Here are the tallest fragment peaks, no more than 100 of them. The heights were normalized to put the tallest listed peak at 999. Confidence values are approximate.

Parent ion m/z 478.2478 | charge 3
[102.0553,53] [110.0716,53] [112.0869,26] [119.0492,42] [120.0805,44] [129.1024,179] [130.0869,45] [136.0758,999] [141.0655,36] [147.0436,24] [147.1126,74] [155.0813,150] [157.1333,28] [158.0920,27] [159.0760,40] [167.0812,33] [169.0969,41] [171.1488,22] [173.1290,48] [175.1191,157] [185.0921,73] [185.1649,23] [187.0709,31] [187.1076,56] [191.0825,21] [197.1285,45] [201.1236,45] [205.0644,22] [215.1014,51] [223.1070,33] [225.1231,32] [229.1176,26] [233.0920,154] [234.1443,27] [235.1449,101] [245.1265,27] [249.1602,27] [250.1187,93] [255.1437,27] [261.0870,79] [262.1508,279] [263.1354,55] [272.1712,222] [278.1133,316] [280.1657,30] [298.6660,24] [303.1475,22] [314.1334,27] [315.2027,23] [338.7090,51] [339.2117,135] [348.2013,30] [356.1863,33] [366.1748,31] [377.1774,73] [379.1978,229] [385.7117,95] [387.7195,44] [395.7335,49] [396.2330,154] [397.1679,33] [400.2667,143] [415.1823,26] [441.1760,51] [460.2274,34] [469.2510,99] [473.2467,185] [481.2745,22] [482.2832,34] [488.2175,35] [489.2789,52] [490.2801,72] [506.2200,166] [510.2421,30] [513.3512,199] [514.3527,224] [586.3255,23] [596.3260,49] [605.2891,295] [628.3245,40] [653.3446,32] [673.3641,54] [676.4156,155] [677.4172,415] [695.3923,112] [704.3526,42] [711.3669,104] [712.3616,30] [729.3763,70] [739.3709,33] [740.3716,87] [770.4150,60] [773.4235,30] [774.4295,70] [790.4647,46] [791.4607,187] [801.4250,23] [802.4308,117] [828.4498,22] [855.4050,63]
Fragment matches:
mz,ion
605.2891,y5
262.1508,y2
506.2200,y4
175.1191,y1
711.3669,b7-H2O
377.1774,y3
729.3763,b7
102.0553,E immonium
704.3526,y6
628.3245,b6
356.1863,b7-H2O++
158.0920,y1-NH3
245.1265,y2-NH3
112.0869,R-NH3 immonium
315.2027,b3
481.2745,b5-H2O
303.1475,y5++
828.4498,b8
Plausible peptides:
#1 KSVPSETVVEDSR | almost certain, 99%
Molecular formula: C59H101N17O24
Calculated monoisotopic mass: 1431.7205 Da
Precursor error: +0.7 ppm
Explained intensity: 17%
Bonds covered: 8 of 12
Source protein: Microtubule-associated protein 2 (MAP2, P11137)
Residues: 832-844
Precursor neutral mass: 1431.722 Da
Residues whose order the peaks leave open: K1-V3, P4-E6
Apparently also in the isolation window: YNYLKPR, charge 2, m/z 477.26; its peaks: y2 272.1712, b2 278.1133, y3 400.2667, b3 441.1760, y4 513.3512, y5 676.4156

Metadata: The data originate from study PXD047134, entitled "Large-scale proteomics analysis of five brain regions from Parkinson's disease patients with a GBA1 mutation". Biological source: Homo sapiens. Sample details: material: brain tissue; clinical group: idiopathic Parkinson's disease. Digestion enzyme: trypsin. Instrument: Q Exactive HF (fragmentation by HCD).